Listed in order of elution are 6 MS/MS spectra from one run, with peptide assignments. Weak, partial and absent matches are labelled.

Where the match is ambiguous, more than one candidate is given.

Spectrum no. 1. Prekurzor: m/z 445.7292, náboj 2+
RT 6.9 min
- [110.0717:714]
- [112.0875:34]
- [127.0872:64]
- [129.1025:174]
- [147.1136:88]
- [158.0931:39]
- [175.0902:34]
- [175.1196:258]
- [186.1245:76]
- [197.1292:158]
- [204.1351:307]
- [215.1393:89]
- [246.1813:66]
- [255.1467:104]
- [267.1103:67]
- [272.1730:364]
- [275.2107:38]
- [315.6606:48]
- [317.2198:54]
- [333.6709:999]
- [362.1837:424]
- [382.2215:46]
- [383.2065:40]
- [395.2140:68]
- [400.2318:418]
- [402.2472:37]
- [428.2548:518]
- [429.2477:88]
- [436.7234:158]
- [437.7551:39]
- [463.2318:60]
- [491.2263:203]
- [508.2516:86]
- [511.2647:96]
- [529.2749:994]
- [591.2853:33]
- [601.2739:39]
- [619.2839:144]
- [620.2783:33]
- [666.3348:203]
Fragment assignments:
y(1) +R	175.12
y(2) +P	272.17
y(3) +Q	400.23
y(4) +E	529.27
y(5) +H	666.33
y(5)²⁺	333.67
b(3) +(-18.01)-EIH	362.18
b(4) +E	491.23
b(5) +Q	619.28
y(1)-NH3	158.09
y(2)-NH3	255.15
y(3)-H2O	382.22
y(3)-NH3	383.21
y(4)-H2O	511.26
b(5)-H2O	601.27
a(2)	197.13
a(4)	463.23
precursor-H2O²⁺	436.72
internal HE	267.11
internal IHEQ	508.25
Imm-H	110.07
Imm-R-NH3	112.09
ID: (-18.01)-EIHEQPR (likely, 75%)
Neutral mass: 889.444 Da

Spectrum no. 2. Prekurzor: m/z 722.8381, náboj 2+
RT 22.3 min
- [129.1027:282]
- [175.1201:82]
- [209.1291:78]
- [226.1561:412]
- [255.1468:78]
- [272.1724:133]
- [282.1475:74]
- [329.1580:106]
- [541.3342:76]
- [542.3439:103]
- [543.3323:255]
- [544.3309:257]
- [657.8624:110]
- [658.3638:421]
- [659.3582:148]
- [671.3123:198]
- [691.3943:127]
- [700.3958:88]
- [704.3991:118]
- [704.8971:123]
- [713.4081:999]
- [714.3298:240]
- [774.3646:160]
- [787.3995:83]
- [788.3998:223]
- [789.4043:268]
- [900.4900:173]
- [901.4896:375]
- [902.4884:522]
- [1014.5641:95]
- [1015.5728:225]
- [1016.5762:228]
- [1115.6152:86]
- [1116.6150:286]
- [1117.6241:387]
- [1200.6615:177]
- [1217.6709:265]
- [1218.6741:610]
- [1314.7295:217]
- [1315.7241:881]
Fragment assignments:
y(1) +R	175.12
y(6)	774.36
b(3) +RGD	329.16
b(7)	671.31
precursor-NH3²⁺	714.33
ID: RGDAVGDTMFYGR (possible, 45%)
Neutral mass: 1443.662 Da

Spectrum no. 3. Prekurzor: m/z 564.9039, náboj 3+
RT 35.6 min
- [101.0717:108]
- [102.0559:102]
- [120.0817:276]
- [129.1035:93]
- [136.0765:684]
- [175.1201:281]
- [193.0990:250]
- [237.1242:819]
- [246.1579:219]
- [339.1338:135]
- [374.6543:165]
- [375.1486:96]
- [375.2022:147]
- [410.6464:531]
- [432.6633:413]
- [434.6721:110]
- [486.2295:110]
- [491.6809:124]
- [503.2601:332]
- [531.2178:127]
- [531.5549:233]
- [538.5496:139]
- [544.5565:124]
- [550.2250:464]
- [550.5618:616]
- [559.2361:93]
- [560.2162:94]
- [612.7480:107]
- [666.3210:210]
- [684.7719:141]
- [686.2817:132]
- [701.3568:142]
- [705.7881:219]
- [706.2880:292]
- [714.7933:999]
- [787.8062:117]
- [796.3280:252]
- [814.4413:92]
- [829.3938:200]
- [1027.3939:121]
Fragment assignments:
y(1) +R	175.12
y(2) +A	246.16
y(3) +E	375.20
y(4) +Q	503.26
y(5) +Y	666.32
y(6) +Y	829.39
y(7)²⁺ +D(+37.95)	491.68
y(9)²⁺ +LE	612.75
y(10)²⁺ +F	686.28
y(11)²⁺ +G	714.79
y(12)²⁺ +Y	796.33
y(12)³⁺	531.22
y(4)-NH3	486.23
y(11)-H2O²⁺	705.79
y(11)-NH3²⁺	706.29
y(12)-NH3²⁺	787.81
a(2)	237.12
precursor-NH3³⁺	559.24
Imm-Q	101.07
Imm-E	102.06
Imm-F	120.08
Imm-Y	136.08
y(12)³⁺ isotope	531.55
ID: TYGFLEDYYQEAR + a calcium ion in place of two protons (+37.947 Da) (site open) (probable, 90%)
Neutral mass: 1691.690 Da

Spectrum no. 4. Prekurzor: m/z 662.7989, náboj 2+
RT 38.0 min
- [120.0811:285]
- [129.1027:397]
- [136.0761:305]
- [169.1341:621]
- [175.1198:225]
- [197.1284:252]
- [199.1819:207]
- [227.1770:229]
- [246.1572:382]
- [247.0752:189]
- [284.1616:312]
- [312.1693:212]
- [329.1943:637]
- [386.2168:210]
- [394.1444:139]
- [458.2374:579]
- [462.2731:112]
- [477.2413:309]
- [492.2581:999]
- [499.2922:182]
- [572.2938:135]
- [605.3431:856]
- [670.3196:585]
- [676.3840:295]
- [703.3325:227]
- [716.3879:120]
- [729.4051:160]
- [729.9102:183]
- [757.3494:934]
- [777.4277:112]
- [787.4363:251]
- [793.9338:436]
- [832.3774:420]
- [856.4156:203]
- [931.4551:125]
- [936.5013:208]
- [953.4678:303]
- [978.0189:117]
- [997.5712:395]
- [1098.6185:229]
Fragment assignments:
y(1) +R	175.12
y(3) +PN	386.22
y(4) +W	572.29
y(5) +M	703.33
y(6) +E	832.38
y(7) +V	931.46
b(2) +MD	247.08
b(3) +F	394.14
Imm-F	120.08
ID: MDFVEMWPNR (probable, 90%)
Elemental formula: C59H85N15O16S2
Backbone bonds with an ion: 7 of 9
Neutral mass: 1323.583 Da

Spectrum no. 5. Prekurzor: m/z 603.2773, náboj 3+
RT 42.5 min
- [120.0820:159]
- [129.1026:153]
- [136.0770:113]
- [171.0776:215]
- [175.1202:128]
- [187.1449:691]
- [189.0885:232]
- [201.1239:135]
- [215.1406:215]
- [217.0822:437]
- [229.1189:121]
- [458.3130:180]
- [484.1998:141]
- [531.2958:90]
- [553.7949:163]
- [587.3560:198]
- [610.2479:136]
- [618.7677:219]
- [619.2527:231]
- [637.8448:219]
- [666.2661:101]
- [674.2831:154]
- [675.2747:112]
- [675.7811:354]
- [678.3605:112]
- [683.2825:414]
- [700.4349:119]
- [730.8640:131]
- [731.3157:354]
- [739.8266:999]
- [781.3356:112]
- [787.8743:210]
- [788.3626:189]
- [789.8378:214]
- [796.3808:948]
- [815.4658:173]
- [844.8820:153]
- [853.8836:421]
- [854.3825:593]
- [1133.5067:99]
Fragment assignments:
y(5)	531.30
y(6) +F	678.36
y(10)²⁺	618.77
y(11)²⁺ +E	683.28
y(12)²⁺ +L	739.83
y(13)²⁺ +I	796.38
y(14)²⁺ +D	853.88
b(2) +TD	217.08
y(1)-H2O	129.10
y(10)-NH3²⁺	610.25
y(11)-H2O²⁺	674.28
y(12)-NH3²⁺	731.32
y(14)-H2O²⁺	844.88
a(2)	189.09
internal DI-CO	201.12
internal DI	229.12
Imm-F	120.08
Imm-Y	136.08
y(14)²⁺ isotope	854.38
ID: TDILEVEEYFAQGQK + a calcium ion in place of two protons (+37.947 Da) (site open) (probable, 90%)
Neutral mass: 1806.810 Da

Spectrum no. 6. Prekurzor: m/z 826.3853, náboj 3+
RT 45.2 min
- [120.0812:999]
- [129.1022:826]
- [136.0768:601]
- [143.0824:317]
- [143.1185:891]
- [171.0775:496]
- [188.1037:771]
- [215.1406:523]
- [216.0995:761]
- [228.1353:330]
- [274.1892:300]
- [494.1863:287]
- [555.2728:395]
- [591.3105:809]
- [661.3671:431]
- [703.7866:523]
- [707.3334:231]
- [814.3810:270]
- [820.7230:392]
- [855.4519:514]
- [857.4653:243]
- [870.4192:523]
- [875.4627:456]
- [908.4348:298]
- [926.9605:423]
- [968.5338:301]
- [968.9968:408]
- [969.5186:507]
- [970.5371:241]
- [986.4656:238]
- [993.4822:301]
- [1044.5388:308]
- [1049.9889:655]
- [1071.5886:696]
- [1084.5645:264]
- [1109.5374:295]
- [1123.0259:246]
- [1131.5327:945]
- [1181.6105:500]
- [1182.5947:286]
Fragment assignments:
y(9)	875.46
y(11) +PV	1071.59
y(17)²⁺	870.42
y(18)²⁺ +I	926.96
y(20)²⁺ +DM	1049.99
y(21)²⁺ +Y	1131.53
b(2) +NT	216.10
b(4) +YD	494.19
y(1)-H2O	129.10
y(9)-H2O	857.47
y(21)-NH3²⁺	1123.03
a(2)	188.10
Imm-F	120.08
Imm-Y	136.08
ID: NTYDMIIVDSTDPVGPAEGLFGK, carrying a potassium ion in place of a proton (+37.956 Da) at an undetermined site (possible, 40%)
Neutral mass: 2476.134 Da

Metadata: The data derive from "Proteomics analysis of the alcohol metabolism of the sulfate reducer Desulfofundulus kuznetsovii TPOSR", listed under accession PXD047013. The sample under study is from Desulfofundulus sp. TPOSR. The digesting enzyme was trypsin. Which instrument and fragmentation? Orbitrap Exploris 480 and HCD.